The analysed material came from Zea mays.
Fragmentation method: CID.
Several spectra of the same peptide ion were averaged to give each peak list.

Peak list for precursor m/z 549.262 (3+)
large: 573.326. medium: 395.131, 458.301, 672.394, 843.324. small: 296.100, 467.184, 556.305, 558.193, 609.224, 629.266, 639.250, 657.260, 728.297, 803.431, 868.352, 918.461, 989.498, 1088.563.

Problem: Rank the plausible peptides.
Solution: SFC[Carbamidomethyl]YVADMVDGLIR, probability 99%

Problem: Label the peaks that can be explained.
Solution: b3 at 395.13, y4 at 458.30, y5-NH3 at 556.31, b4 at 558.19, y5 at 573.33, a5 at 629.27, b5-H2O at 639.25, b5 at 657.26, y6 at 672.39, b6 at 728.30, y7 at 803.43, b7 at 843.32, y8 at 918.46, y9 at 989.50, y10 at 1088.56

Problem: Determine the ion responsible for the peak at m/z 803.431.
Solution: m/z: 803.431 | Ion: y7 | Description: the last 7 residues (MVDGLIR), charge 1+